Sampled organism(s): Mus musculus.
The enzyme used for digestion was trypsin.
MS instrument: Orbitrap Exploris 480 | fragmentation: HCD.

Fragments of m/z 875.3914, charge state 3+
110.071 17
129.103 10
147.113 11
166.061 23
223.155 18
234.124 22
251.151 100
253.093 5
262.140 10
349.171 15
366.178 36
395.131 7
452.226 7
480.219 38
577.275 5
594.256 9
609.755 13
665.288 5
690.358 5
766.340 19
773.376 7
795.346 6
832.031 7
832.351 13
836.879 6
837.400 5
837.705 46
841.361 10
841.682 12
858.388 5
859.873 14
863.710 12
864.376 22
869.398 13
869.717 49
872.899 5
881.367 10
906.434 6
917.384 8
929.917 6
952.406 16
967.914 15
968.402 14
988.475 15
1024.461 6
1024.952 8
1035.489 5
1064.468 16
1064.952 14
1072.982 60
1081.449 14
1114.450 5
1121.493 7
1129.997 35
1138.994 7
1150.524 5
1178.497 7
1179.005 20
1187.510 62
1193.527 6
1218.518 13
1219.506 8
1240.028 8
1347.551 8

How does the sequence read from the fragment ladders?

The precursor m/z of 875.3914 at charge 3+ translates to a neutral mass of 2623.152 Da.

y-ion ladder, read starting at the C-terminus, from H2O plus a proton (19.018):
y1 147.113: +128.095 = K
y2 262.140: +115.027 = D
y3 349.171: +87.031 = S
y5 594.256: +245.085 = a mass that would fit M + N
y6 665.288: +71.032 = A
y7 766.340: +101.052 = T
y8 881.367: +115.027 = D
y9 952.406: +71.039 = A
y10 1081.449: +129.043 = E
y11 1218.518: +137.069 = H
y12 1347.551: +129.033 = E
MH+ exceeds the last y ion by 1276.61, corresponding to an unassigned stretch

b-ion series, N-terminus onward, starting at 1.007 (a proton):
b2 251.151: +250.144 = a mass that would fit H + L/I
b3 366.178: +115.027 = D
b4 480.219: +114.041 = N
b5 577.275: +97.056 = P
b6 690.358: +113.083 = L/I
b8 906.434: +216.076 = a mass that would fit D + T, or E + S

Joining the ladders at b 906.434 and y 1347.551: 371.18 = an unassigned stretch

Reading, N- to C-terminus: [250.144]DNPL[216.076][371.18]EHEADTA[245.085]SDK (unresolved stretches are given as masses). Any L could be I.

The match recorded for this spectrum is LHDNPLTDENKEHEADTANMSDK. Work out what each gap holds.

The gap of 250.144 is LH, calculated 250.143.
The gap of 216.076 is TD, calculated 216.075.
The gap of 371.18 is ENK, calculated 371.180.
The gap of 245.085 is NM, calculated 245.083.
The whole peptide comes to 2623.146 Da, against 2623.152 measured.

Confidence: very strong, 99%
Peak identities:
| m/z | ion |
|---|---|
| 251.151 | b2+ |
| 1187.510 | y21++ |
| 1072.982 | b19++ |
| 869.717 | prec-NH3+++ |
| 480.219 | b4+ |
| 366.178 | b3+ |
| 1129.997 | y20++ |
| 1179.005 | y21-NH3++ |
| 766.340 | y7+ |
| 223.155 | a2+ |
| 110.071 | immonium H |
| 952.406 | y9+ |
| 1064.468 | b19-NH3++ |
| 349.171 | y3+ |
| 967.914 | y17++ |
| 1081.449 | y10+ |
| 859.873 | y15++ |
| 1218.518 | y11+ |
| 609.755 | y11++ |
| 147.113 | y1+ |
| 881.367 | y8+ |
| 129.103 | y1-H2O+ |
| 262.140 | y2+ |
| 594.256 | y5+ |
| 917.384 | y16++ |
| 1347.551 | y12+ |
| 452.226 | a4+ |
| 1178.497 | y21-H2O++ |
| 1121.493 | y20-NH3++ |
| 906.434 | b8+ |
| 929.917 | b16++ |
| 836.879 | b14++ |
| 795.346 | y14++ |
| 690.358 | b6+ |
| 577.275 | b5+ |
| 253.093 | internal HD |
| 665.288 | y6+ |